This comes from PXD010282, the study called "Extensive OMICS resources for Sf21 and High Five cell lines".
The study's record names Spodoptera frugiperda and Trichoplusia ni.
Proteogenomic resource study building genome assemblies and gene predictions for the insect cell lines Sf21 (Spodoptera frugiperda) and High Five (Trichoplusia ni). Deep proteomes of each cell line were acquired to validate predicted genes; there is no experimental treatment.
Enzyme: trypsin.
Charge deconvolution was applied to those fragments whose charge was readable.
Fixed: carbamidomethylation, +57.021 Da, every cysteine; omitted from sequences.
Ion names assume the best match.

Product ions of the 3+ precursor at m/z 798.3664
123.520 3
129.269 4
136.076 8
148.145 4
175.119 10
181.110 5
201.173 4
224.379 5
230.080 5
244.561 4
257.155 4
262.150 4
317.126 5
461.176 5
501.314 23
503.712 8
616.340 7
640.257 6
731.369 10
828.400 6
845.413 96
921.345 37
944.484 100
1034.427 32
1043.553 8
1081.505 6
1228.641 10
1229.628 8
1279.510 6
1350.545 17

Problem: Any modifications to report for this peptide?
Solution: Yes. Modification(s): oxidation on M2 and deamidation on N3.

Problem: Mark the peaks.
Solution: imm Y at 136.076, y1 at 175.119, MGGA internal at 317.126, b8(2+) at 461.176, y5 at 501.314, y6 at 616.340, b12(2+) at 640.257, y7 at 731.369, y8-NH3 at 828.400, y8 at 845.413, b8 at 921.345, y9 at 944.484, b9 at 1034.427, y10 at 1043.553, y13 at 1228.641, b12 at 1279.510, b13 at 1350.545

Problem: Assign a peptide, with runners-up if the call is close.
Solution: YM(ox)N(deam)GHSDVIMGGAVVNDDALAAR (confidence 85%)